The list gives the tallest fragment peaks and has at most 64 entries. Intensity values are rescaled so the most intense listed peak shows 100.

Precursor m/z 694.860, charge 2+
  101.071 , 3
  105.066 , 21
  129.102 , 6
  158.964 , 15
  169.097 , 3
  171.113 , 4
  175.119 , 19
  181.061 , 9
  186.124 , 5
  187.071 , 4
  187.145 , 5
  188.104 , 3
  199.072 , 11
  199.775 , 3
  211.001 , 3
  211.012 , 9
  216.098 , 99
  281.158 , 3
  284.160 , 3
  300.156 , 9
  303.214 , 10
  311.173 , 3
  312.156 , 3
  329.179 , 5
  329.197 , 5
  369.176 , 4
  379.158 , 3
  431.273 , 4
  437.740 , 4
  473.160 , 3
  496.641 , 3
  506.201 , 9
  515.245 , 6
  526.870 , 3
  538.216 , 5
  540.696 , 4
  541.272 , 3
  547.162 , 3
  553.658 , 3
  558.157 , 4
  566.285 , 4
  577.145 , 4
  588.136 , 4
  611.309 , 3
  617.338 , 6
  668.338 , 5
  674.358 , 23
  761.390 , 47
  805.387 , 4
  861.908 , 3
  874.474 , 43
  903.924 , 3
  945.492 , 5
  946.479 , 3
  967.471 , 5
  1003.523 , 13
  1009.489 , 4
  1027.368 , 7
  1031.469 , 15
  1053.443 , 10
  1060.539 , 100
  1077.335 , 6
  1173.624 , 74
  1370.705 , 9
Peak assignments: 1060.539: y10, 216.098: b2, 1173.624: y11, 761.390: y7, 874.474: y8, 674.358: y6, 175.119: y1, 1003.523: y9, 199.072: b2-17, 303.214: y2, 300.156: internal-IGE, 515.245: b5, 617.338: y5, 329.179: b3, 171.113: internal-IG, 187.071: internal-GE, 437.740: y8^2, 431.273: y3, 369.176: b4-17, 188.104: a2, 311.173: b3-18, 312.156: b3-17, 611.309: b6-17, 101.071: Imm-Q
Plausible peptides:
1) SQIGELSGGEQKR	0.99
Modified residues: none; Molecular formula: C56H97N19O22; Theoretical neutral mass: 1387.7056 Da; Matched intensity: 69%; Taxon: Candidatus Nitrosocaldus

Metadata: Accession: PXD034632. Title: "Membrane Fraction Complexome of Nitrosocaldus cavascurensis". The sample was obtained from Candidatus Nitrosocaldus cavascurensis. Experimental condition: material: cell membrane fraction; medium: freshwater medium with 1 mM ammonium chloride and 1 mM pyruvate; setting: bioreactor batch culture at 68 °C, pH 7.0; extract: n-dodecyl-beta-D-maltoside solubilized membrane proteins, blue-native PAGE gel bands. Digested with trypsin. The peptides were measured on Q Exactive HF. The software merged each recognised isotope cluster into one peak at charge 1.